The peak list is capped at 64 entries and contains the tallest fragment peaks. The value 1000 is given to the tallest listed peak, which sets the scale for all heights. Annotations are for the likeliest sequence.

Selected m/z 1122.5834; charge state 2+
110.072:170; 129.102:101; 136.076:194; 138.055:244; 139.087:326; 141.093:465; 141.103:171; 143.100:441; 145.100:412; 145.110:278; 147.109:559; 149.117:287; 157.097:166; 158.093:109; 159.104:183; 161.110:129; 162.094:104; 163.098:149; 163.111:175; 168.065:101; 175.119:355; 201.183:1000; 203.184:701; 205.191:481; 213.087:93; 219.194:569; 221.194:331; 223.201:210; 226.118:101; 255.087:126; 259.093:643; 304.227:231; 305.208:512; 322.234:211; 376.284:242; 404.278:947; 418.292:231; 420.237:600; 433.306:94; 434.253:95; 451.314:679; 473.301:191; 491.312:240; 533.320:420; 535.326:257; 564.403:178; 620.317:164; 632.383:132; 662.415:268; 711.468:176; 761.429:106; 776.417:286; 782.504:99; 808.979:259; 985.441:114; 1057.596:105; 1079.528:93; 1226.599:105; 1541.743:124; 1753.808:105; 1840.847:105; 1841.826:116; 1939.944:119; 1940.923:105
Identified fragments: 175.119 [y1], 620.317 [y6], 1079.528 [y10], 1226.599 [y11], 1541.743 [y14], 1753.808 [y16], 1840.847 [y17], 404.278 [b1], 491.312 [b2], 158.093 [y1-NH3], 473.301 [b2-H2O], 376.284 [a1], 136.076 [Imm-Y]
Interpretation: (itraq8)-VSPDMAIFITMNPGYAGR, probable, 90%
PTMs: an iTRAQ 8-plex tag on the N-terminus
Elemental formula: C93[13C]7H158N25[15N]O28S2
Error: +6.1 ppm
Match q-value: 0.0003
Source protein: Cytoplasmic dynein 1 heavy chain 1 (DYNC1H1, Q14204)
Protein positions: 2008-2025

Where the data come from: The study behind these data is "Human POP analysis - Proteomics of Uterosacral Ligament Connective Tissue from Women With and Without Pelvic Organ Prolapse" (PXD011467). Organism(s): Homo sapiens. Conditions of this sample: material: uterosacral ligament connective tissue. Protein digestion was performed with trypsin. Note that the instrument was Q Exactive.